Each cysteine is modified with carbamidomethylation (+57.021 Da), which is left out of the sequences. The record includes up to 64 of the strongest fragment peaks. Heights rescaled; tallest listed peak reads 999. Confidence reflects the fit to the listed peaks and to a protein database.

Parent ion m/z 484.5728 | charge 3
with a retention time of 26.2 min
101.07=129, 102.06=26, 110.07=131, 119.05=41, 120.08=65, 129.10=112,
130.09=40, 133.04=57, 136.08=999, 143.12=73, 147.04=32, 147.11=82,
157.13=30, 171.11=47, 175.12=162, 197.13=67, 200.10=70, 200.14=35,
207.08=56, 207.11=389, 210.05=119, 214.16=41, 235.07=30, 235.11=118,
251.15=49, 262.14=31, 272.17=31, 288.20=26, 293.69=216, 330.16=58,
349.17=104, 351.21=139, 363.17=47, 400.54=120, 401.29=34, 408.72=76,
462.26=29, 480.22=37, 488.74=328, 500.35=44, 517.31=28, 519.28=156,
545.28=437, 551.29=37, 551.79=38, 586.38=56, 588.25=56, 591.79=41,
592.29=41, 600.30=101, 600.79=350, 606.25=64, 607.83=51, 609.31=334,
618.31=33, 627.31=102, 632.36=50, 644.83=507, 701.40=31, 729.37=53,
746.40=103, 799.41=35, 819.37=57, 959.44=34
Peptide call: YAQLCDDAALRR
Probability: 0.99
Not ruled out: -
Mods: only the fixed ones | Chemical formula: C60H98N20O20S | Mass error: -1.5 ppm | Share of listed intensity explained: 65% | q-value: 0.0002 | Source protein: Phosphoenolpyruvate carboxylase (ppc, Q0K7M4) | Organism: Cupriavidus necator | Neutral mass: 1450.697 Da
Fragment ions: imm. Q (101.07) | imm. C(cam) (133.04) | imm. Y (136.08) | y1 (175.12) | internal AQ (200.10) | a2 (207.11) | b2 (235.11) | y5(2+) (293.69) | y6(2+) (351.21) | b3 (363.17) | y7(2+) (408.72) | y8-17(2+) (480.22) | y8(2+) (488.74) | y9(2+) (545.28) | y5 (586.38) | y10-18(2+) (600.30) | y10-17(2+) (600.79) | y10(2+) (609.31) | y11(2+) (644.83) | y6 (701.40) | y7-17 (799.41) | y8-17 (959.44)
Apparently also in the isolation window: KNEM[Oxidation]SVNIGISDK [z=3] - y1 (147.11) | y2 (262.14) | y3 (349.17) | y4 (462.26) | y5 (519.28) | b5 (606.25) | y6 (632.36) | y7 (746.40) | b7 (819.37)

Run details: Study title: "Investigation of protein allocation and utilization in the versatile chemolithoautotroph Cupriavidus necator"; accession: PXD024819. The sample originates from Cupriavidus necator H16. Conditions of this sample: strain: H16 (DSM 428); genome: GCA_000009285.2; material: whole cells; setting: chemostat steady state; medium: minimal medium, ammonium limitation (fructose carbon source); dilution rate: 0.25 per hour. Proteins were digested with trypsin. Spectra from Q Exactive HF, fragmentation method HCD.